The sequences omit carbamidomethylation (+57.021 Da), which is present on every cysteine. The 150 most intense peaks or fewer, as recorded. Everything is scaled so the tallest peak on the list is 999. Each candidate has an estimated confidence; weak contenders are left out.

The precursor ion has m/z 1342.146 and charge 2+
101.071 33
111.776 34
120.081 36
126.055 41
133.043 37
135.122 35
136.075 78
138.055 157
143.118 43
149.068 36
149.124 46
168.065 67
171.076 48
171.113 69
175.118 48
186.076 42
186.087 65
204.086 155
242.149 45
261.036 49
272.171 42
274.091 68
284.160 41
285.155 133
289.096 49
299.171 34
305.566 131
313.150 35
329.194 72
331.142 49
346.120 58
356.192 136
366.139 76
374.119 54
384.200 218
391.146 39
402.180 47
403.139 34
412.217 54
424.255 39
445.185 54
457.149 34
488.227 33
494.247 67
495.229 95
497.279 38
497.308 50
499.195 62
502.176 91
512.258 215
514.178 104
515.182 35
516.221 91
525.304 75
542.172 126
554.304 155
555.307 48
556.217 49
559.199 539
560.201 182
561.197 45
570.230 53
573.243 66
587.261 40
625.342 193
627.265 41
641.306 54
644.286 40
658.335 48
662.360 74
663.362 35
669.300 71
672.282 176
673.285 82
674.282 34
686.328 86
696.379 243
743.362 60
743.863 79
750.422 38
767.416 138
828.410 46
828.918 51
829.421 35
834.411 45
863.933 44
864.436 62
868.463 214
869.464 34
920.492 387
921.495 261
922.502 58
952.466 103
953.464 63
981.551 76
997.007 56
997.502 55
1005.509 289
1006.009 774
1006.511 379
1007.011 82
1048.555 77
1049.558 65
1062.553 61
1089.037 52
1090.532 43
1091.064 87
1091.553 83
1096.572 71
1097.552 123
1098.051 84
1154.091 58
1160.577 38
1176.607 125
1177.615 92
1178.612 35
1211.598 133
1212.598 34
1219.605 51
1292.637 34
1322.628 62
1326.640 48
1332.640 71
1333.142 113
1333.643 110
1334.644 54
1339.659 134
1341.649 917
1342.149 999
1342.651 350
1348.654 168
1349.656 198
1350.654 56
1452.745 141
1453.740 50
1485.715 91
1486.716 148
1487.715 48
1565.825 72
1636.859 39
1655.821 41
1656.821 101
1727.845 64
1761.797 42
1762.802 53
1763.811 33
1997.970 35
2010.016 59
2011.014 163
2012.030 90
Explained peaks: y3 384.200, y4 512.258, y5 625.342, y6 696.379, y7 767.416, y8 868.463, y9 981.551, y10 1096.572, y11 1211.598, y12 1339.659, y13 1452.745, y14 1565.825, y15 1636.859, y18 1997.970, b2 171.113, b3 285.155, b4 356.192, b5 516.221, b6 573.243, b7 686.328, y1-H2O 135.122, y4-H2O 494.247, y4-NH3 495.229, y12-NH3 1322.628, b5-NH3 499.195, b6-NH3 556.217, b7-NH3 669.300, a2 143.118, a5 488.227, a7 658.335, parent^2 1342.149, ACG internal 289.096, CGI internal 331.142, NAC internal 346.120, IQC internal 402.180, NACG internal 403.139, VNAC internal 445.185, immonium Q 101.071, immonium C(cam) 133.043, y8 isotope 869.464, y11 isotope 1212.598, parent^2 isotope 1342.651, y13 isotope 1453.740
Best hit: AVNACGINCSALLQDDITAAIQCAK[+6.0201] (99%)
Theoretical neutral mass: 2682.2871 Da
Share of listed intensity explained: 32%
Backbone bonds with an ion: 19 of 24
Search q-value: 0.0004
Protein match: Lysozyme C-2 (Lyz2, P08905)
Protein positions: 91-115
Neutral mass: 2682.277 Da
Order taken from the database: A1-V2, N8-S10, C23-K25

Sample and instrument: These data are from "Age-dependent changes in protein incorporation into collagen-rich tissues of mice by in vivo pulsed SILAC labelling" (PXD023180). The sample is from Mus musculus. Proteins were proteolysed with trypsin. Fragmentation mode: HCD.